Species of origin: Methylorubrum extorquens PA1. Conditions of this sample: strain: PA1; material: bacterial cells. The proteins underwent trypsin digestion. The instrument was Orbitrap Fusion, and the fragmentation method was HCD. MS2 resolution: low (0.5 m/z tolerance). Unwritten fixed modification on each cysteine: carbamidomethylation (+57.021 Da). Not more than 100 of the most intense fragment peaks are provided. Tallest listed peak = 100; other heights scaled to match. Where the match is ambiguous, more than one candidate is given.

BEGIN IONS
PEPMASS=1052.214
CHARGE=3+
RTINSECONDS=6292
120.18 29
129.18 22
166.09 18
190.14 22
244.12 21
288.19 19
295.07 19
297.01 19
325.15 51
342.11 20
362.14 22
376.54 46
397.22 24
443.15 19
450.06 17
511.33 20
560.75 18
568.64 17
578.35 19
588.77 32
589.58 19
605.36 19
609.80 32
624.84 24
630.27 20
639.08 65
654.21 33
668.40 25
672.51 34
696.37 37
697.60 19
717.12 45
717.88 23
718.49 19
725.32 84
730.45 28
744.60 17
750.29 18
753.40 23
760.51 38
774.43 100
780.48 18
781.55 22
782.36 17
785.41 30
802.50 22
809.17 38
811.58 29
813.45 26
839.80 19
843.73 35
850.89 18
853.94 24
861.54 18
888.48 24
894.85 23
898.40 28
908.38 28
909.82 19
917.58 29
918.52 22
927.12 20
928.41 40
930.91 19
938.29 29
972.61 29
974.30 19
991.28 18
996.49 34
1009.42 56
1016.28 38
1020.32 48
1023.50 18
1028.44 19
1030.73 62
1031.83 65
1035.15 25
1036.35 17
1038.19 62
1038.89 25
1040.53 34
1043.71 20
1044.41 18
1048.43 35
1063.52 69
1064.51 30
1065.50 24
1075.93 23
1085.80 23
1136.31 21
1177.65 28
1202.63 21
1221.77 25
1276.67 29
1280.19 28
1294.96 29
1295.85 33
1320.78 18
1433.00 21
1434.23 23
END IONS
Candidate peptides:
  AIDAAGHPALLFVDGVSSIGSLPFKADEWK[+43.0058], probability 40%
Neutral mass: 3153.620 Da
Annotation: 190.14 = y1; 376.54 = y2; 1320.78 = y11; 853.94 = y15(2+); 991.28 = y28(3+); 917.58 = b10; 1030.73 = b11; 1177.65 = b12; 1276.67 = b13; 639.08 = b13(2+); 696.37 = b14(2+); 725.32 = b15(2+); 774.43 = b16(2+); 861.54 = b18(2+); 809.17 = b17-H2O(2+); 588.77 = y16(3+) or y9(2+); 802.50 = y6-NH3 or y22-H2O(3+); 1063.52 = y8 or y19(2+); 120.18 = imm. F; 918.52 = b10 isotope